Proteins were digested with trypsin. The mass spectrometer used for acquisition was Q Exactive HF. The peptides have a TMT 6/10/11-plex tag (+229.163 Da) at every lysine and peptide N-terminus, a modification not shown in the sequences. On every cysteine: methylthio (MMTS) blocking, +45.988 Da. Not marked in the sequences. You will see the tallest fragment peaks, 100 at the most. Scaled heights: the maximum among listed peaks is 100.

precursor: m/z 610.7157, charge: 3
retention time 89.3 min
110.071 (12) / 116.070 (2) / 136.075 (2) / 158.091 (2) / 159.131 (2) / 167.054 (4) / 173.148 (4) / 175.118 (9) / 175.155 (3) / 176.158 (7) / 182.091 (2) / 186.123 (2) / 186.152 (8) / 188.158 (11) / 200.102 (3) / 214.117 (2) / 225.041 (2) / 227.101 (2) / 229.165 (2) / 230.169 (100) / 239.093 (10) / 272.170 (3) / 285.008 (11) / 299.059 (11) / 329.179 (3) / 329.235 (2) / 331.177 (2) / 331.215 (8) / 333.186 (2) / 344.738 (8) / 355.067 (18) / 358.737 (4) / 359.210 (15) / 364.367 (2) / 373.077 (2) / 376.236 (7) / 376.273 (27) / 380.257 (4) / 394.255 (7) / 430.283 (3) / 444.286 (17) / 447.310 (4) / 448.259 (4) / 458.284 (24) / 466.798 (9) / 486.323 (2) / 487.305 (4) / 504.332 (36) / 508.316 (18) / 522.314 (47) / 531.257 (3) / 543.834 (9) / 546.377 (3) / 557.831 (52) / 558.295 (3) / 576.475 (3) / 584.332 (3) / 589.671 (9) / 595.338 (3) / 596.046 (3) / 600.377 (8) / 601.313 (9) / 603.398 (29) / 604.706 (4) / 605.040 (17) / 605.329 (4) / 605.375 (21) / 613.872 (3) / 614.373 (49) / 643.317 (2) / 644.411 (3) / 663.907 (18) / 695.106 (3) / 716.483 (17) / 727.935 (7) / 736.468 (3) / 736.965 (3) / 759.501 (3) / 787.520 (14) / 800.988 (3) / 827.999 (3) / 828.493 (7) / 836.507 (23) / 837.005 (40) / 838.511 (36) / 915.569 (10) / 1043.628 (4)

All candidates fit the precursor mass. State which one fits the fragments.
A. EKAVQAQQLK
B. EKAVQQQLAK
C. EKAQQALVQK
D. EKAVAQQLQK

Selected: C, EKAQQALVQK. Match counts for b and y ions: 9 for A, 10 for B, 15 for C and 11 for D.

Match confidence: very strong
Assignments:
- y1, 376.273
- y2, 504.332
- y3, 603.398
- y4, 716.483
- y5, 787.520
- y9(2+), 736.468
- b1, 359.210
- b2(2+), 358.737
- b3(2+), 394.255
- b4, 915.569
- b4(2+), 458.284
- b5, 1043.628
- b5(2+), 522.314
- b6(2+), 557.831
- b7(2+), 614.373
- b8(2+), 663.907
- b9(2+), 727.935
- y2-18, 486.323
- y2-17, 487.305
- a1, 331.215
- a3, 759.501
- prec-18(3+), 604.706
- prec-17(3+), 605.040
- int AQ, 200.102
- cleaved tag, 230.169
- prec-17(3+)+i, 605.375
- y9(2+)+i, 736.965